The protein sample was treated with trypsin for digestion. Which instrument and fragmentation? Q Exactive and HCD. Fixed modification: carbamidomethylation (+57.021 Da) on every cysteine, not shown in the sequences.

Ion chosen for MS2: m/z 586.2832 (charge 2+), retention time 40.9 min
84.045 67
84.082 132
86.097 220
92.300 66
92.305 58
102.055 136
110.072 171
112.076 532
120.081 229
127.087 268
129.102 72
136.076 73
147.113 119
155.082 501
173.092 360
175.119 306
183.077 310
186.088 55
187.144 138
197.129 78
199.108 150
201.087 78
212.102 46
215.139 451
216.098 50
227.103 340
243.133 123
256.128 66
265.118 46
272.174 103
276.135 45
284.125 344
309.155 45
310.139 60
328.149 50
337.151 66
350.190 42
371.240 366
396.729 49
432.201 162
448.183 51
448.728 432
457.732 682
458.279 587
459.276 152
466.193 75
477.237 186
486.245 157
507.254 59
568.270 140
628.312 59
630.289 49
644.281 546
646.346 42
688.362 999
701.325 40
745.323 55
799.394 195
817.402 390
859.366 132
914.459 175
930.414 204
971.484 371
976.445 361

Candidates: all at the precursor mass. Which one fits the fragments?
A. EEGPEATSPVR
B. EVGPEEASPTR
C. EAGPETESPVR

Choose C, EAGPETESPVR. Tally of matched b and y ions: 3 for A, 1 for B and 10 for C.

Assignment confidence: secure, 99%
Labelled peaks: {"175.12": "y1+ +R", "371.24": "y3+ +PV", "458.28": "y4+ +S", "688.36": "y6+ +TE", "817.40": "y7+ +E", "914.46": "y8+ +P", "457.73": "y8++", "971.48": "y9+ +G", "486.25": "y9++", "201.09": "b2+ +EA", "799.39": "y7-H2O+", "448.73": "y8-H2O++", "477.24": "y9-H2O++", "183.08": "b2-H2O+", "337.15": "b4-H2O+", "466.19": "b5-H2O+", "102.06": "a1+", "173.09": "a2+", "127.09": "internal GP-CO", "155.08": "internal GP", "197.13": "internal PV", "199.11": "internal PE-CO", "227.10": "internal PE", "284.13": "internal GPE", "310.14": "internal PET-H2O", "328.15": "internal PET", "84.05": "imm. E-H2O"}